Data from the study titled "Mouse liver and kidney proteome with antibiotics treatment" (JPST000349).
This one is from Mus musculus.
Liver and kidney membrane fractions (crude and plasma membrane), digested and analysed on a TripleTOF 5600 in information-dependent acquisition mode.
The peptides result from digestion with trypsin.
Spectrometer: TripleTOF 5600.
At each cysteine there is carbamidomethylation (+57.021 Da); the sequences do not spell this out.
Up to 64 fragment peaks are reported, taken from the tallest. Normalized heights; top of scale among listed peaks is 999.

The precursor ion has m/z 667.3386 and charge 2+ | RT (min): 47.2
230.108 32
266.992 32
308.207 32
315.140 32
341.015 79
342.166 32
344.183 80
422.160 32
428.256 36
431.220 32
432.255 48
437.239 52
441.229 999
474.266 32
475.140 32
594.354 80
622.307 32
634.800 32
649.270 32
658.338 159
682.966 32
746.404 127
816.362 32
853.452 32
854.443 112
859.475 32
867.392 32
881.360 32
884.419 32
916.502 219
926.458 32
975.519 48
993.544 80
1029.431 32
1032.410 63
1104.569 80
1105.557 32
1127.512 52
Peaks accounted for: y6 (746.404); y7 +I (859.475); y8 +G (916.502); y10 +GM (1104.569); b9-H2O (884.419); precursor-H2O^2+ (658.338)
Suggested sequence: QTGMGISNIWAR (90%)
PTMs: none; Monoisotopic mass: 1332.6609 Da; Error: +1.3 ppm; Intensity explained: 21%; Protein: Organic anion transporter 3 (Slc22a8, O88909); Species: Mus musculus; Measured neutral mass: 1332.663 Da; Order not fixed by the main ion series: Q1-T2, G3-M4, S7-R12